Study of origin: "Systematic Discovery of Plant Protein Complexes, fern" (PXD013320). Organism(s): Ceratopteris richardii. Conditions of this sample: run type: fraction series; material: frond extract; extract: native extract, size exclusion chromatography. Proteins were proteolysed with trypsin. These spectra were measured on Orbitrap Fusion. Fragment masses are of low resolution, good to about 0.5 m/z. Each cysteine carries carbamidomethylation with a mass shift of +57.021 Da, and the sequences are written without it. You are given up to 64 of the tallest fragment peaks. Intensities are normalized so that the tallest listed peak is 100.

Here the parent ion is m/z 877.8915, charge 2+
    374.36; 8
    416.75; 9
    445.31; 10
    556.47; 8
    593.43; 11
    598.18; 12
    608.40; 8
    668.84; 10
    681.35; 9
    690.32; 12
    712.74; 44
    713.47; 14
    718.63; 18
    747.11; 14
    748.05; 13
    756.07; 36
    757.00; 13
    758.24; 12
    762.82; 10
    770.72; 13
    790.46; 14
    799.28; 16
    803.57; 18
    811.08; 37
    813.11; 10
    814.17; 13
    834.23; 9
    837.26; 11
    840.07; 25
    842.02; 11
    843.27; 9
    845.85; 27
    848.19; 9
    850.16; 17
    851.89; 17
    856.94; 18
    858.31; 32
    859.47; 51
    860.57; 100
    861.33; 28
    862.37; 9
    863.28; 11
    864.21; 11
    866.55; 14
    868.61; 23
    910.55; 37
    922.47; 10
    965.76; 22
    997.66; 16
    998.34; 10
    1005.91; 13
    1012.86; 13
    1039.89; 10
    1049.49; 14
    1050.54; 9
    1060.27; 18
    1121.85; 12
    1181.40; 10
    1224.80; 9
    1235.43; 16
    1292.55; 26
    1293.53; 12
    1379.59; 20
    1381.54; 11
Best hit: MLMSGGEQMTDEALNK (confident)
Monoisotopic mass: 1753.7685 Da; Intensity explained: 19%; Cleavages seen: 10 of 15; Source protein: Tyrosinase copper-binding domain-containing protein (KP509_03G064800, A0A8T2V7L2); Protein positions: 63-78
Assignments: 374.36 is y3 | 445.31 is y4 | 690.32 is y13++ | 756.07 is y14++ | 790.46 is y7 | 834.23 is b8 | 1049.49 is y9 | 1050.54 is y9 13C | 1181.40 is b11 | 1235.43 is y11 | 1292.55 is y12 | 1293.53 is y12 13C | 1379.59 is y13 | 1381.54 is b13